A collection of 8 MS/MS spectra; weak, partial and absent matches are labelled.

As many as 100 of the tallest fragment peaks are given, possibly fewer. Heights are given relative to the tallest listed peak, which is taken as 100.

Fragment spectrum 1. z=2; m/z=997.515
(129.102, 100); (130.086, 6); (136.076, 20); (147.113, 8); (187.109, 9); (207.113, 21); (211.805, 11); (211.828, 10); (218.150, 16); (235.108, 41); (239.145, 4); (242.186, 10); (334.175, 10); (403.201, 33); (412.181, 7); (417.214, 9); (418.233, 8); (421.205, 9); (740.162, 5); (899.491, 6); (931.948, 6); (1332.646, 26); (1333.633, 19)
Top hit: AYVSLKPGQEINFEAEAK
Reliability: high, 90%
PTMs: none | Molecular formula: C90H140N22O29 | Intensity explained: 82% | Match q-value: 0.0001 | Source protein: Large ribosomal subunit protein uL23 (rplW, Q0K621) | Organism: Cupriavidus necator | Order not shown by the fragments: A1-Y2, L5-K6, P7-E14, A15-E16
Marked peaks: 129.102: y1-H2O; 130.086: y1-NH3; 136.076: imm. Y; 147.113: y1; 187.109: internal VS; 207.113: a2; 218.150: y2; 235.108: b2; 242.186: internal LK; 334.175: b3; 403.201: b4-H2O; 412.181: internal PGQE; 418.233: y4; 421.205: b4; 1332.646: y12

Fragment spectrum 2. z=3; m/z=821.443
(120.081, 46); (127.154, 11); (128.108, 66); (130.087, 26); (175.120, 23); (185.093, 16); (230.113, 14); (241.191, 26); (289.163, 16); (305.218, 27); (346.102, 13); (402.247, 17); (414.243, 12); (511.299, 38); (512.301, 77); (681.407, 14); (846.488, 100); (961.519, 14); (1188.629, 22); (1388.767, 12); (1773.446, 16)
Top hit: TTTTSLVASVLAEGGLDPTFVIGGR
Reliability: high, 90%
PTMs: none | Molecular formula: C108H180N28O37 | Intensity explained: 42% | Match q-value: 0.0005 | Source protein: UDP-N-acetylmuramate--L-alanine ligase (murC, Q0K6M5) | Organism: Cupriavidus necator | Order not shown by the fragments: T1-V10, L11-E13, G14-D17, P18-V21
Marked peaks: 120.081: imm. F; 175.120: y1; 185.093: b2-H2O; 289.163: y3; 402.247: y4; 846.488: y8; 961.519: b10; 1188.629: y12

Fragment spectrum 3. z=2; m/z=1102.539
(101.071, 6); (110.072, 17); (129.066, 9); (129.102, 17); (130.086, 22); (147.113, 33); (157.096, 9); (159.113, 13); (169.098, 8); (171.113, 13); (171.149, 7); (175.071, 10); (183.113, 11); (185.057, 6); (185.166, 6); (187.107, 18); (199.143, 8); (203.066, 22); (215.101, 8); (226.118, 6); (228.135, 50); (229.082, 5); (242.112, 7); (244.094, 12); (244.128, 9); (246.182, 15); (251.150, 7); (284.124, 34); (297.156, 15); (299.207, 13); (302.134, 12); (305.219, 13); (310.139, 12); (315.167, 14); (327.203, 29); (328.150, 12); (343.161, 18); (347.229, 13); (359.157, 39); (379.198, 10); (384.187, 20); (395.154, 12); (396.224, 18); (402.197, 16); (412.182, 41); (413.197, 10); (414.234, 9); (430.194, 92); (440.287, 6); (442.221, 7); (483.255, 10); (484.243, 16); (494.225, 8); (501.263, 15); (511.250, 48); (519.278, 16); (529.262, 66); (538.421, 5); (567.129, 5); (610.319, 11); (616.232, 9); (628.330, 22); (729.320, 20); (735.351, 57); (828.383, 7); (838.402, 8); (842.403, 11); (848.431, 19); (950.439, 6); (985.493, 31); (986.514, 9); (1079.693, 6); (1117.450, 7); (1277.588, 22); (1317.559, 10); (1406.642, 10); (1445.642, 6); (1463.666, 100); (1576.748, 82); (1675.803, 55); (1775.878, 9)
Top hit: DSVGAVVLGEYEHISEGDTVK
Reliability: very high, 99%
PTMs: none | Molecular formula: C95H150N24O36 | Intensity explained: 76% | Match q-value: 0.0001 | Source protein: ATP synthase subunit alpha (atpA, Q0K5M5) | Organism: Cupriavidus necator | Order not shown by the fragments: D1-S2, Y11-E12, S15-E16, G17-D18
Marked peaks: 101.071: internal GA-CO; 110.072: imm. H; 129.066: internal GA; 129.102: y1-H2O; 130.086: y1-NH3; 147.113: y1; 157.096: internal VG; 159.113: internal SV-CO; 169.098: internal SV-H2O; 171.113: internal AV; 171.149: internal VV-CO; 175.071: a2; 185.057: b2-H2O; 187.107: internal SV; 199.143: internal VV; 203.066: b2; 226.118: internal SVG-H2O; 228.135: internal VGA; 244.128: internal SVG; 246.182: y2; 251.150: internal HI; 284.124: b3-H2O; 302.134: b3; 315.167: internal SVGA; 327.203: internal VGAV; 347.229: y3; 359.157: b4; 402.197: a5; 412.182: b5-H2O; 430.194: b5; 501.263: y5-H2O; 511.250: b6-H2O; 519.278: y5; 529.262: b6; 610.319: b7-H2O; 628.330: b7; 735.351: y7; 848.431: y8; 985.493: y9; 1277.588: y11; 1406.642: y12; 1445.642: y13-H2O; 1463.666: y13; 1576.748: y14; 1675.803: y15

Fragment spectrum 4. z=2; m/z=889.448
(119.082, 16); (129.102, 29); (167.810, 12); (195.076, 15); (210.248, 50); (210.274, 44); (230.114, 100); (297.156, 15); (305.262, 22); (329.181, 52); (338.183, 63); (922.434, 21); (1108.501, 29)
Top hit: TQVVNKGEPIQMDYR
Reliability: high, 90%
PTMs: none | Molecular formula: C76H124N22O25S | Intensity explained: 57% | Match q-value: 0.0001 | Source protein: ABC transporter substrate-binding protein (ttg2D, Q0K680) | Organism: Cupriavidus necator | Order not shown by the fragments: T1-Q2, V4-K6, G7-E8, P9-D13, Y14-R15
Marked peaks: 230.114: b2; 329.181: b3; 338.183: y2; 922.434: y7; 1108.501: y9

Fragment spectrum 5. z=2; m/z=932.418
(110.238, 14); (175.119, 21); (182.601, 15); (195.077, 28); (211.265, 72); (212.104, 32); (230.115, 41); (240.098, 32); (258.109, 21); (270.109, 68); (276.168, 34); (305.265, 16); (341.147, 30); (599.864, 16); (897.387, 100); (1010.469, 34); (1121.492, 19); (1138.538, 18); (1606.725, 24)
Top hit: QEPGDAQQIGQFC(+57.02)ETR
Reliability: high, 90%
PTMs: carbamidomethylation on C13 | Molecular formula: C76H118N24O29S | Intensity explained: 69% | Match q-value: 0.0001 | Source protein: Glutathione peroxidase (H16_A3102, Q0K744) | Organism: Cupriavidus necator | Order not shown by the fragments: Q1-E2, P3-Q7, G10-E14
Marked peaks: 175.119: y1; 230.115: a2; 240.098: b2-H2O; 258.109: b2; 270.109: internal PGD; 276.168: y2; 341.147: internal PGDA; 897.387: y7; 1010.469: y8; 1121.492: y9-NH3; 1138.538: y9; 1606.725: y14

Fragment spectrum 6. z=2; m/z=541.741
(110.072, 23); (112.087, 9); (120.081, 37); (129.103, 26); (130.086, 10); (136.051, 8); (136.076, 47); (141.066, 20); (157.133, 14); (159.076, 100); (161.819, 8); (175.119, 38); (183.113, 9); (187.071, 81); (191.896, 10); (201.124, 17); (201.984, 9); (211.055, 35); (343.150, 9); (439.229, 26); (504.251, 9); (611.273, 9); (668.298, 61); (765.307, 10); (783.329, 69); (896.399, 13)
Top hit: DALDGGDYTR
Reliability: very high, 99%
PTMs: none | Molecular formula: C44H67N13O19 | Intensity explained: 65% | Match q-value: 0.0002 | Source protein: Outer membrane protein assembly factor BamD (bamD, Q0KBQ3) | Organism: Cupriavidus necator | Order not shown by the fragments: D1-A2, G6-D7, Y8-T9
Marked peaks: 112.087: imm. R-NH3; 136.076: imm. Y; 159.076: a2; 175.119: y1; 187.071: b2; 439.229: y3; 611.273: y5; 668.298: y6; 765.307: y7-H2O; 783.329: y7; 896.399: y8

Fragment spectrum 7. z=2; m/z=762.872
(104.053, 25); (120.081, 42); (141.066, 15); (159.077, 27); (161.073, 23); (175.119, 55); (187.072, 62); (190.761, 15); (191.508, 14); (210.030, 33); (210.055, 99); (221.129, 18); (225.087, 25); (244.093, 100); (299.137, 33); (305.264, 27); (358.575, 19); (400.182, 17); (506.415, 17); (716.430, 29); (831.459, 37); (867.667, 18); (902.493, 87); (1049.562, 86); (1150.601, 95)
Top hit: GEGMTFADISEVIR
Reliability: very high, 99%
PTMs: none | Molecular formula: C65H105N17O23S | Intensity explained: 63% | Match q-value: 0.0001 | Source protein: DNA-directed RNA polymerase subunit beta' (rpoC, Q0K607) | Organism: Cupriavidus necator | Order not shown by the fragments: G1-E2, I9-I13
Marked peaks: 104.053: imm. M; 120.081: imm. F; 159.077: a2; 175.119: y1; 187.072: b2; 244.093: b3; 716.430: y6; 831.459: y7; 902.493: y8; 1049.562: y9; 1150.601: y10

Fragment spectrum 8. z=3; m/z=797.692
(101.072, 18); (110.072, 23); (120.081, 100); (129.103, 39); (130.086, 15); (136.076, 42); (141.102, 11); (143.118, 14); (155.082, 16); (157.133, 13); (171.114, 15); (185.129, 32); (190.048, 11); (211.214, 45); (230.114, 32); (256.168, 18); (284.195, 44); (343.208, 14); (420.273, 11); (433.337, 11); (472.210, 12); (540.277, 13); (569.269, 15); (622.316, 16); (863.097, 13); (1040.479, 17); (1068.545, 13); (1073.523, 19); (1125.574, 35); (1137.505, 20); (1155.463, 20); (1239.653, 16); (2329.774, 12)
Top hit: VDSHAYDGYFVPPNYDSM(+15.99)IGK
Reliability: low, 60%
Next best: none of these (low, 40%)
Marked peaks: 110.072: imm. H; 120.081: imm. F; 129.103: y1-H2O; 130.086: y1-NH3; 136.076: imm. Y; 472.210: y8++; 569.269: y10++; 1040.479: y9; 1073.523: y10-CH4SO; 1137.505: y10; 1155.463: b10

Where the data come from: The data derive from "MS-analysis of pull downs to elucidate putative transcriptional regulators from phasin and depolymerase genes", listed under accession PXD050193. This one is from Cupriavidus necator H16. Digested with trypsin. For these measurements the instrument was Q Exactive HF. The software merged each recognised isotope cluster into one peak at charge 1.